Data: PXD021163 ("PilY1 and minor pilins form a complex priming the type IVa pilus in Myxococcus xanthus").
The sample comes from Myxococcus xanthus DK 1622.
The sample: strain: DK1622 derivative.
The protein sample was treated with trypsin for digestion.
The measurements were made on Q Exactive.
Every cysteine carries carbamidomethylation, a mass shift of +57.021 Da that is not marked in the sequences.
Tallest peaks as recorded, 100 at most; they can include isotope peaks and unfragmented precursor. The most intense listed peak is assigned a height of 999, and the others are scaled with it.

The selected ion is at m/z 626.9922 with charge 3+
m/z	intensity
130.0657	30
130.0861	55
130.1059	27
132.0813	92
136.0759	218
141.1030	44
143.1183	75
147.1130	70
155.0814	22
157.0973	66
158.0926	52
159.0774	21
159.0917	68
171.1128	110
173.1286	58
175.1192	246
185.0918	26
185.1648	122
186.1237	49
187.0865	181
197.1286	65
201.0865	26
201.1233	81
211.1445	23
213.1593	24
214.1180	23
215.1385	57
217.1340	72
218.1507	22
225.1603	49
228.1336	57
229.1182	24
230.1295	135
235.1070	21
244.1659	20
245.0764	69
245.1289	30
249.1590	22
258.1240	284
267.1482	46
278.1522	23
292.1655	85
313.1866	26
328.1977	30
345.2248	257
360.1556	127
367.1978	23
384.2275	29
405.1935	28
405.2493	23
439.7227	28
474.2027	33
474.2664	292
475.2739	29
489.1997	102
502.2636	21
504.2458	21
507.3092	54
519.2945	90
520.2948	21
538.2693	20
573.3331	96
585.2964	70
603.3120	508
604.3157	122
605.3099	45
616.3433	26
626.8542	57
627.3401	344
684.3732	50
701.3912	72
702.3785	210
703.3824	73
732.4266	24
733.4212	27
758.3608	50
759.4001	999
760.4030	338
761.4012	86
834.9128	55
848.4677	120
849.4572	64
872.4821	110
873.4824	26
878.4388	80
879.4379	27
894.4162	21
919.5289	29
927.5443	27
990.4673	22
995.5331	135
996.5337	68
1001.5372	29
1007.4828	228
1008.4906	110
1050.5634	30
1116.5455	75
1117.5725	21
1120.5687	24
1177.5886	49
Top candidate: YKINPFDEIGVEEGLR, probability 99%
Modifications: none
Mass error: +1.3 ppm
Cleavages seen: 13 of 15
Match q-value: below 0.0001
Neutral mass: 1877.955 Da
Assignments: 759.40 = y7; 603.31 = y5; 760.40 = y7 isotope; 474.27 = y4; 345.22 = y3; 175.12 = y1; 1007.48 = b8; 136.08 = Y immonium; 702.38 = y6; 360.16 = int PFD; 604.32 = y5 isotope; 872.48 = y8; 1008.49 = b8 isotope; 171.11 = int IG; 489.20 = int PFDE; 519.29 = b4; 761.40 = y7 2nd isotope; 292.17 = b2; 201.12 = int VE-CO; 878.44 = b7; 1116.55 = y10; 143.12 = int IG-CO; 703.38 = y6 isotope; 217.13 = int PF-CO; 585.30 = y5-H2O; 245.08 = int DE; 157.10 = int GV; 228.13 = int IN; 158.09 = y1-NH3; 684.37 = y6-H2O; 1177.59 = b10; 328.20 = y3-NH3; 245.13 = int PF; 475.27 = y4 isotope; 439.72 = b7++; 879.44 = b7 isotope; 873.48 = y8 isotope; 616.34 = b5; 229.12 = int VE; 1120.57 = b9; 405.25 = b3; 502.26 = b4-NH3; 504.25 = b8++; 520.29 = b4 isotope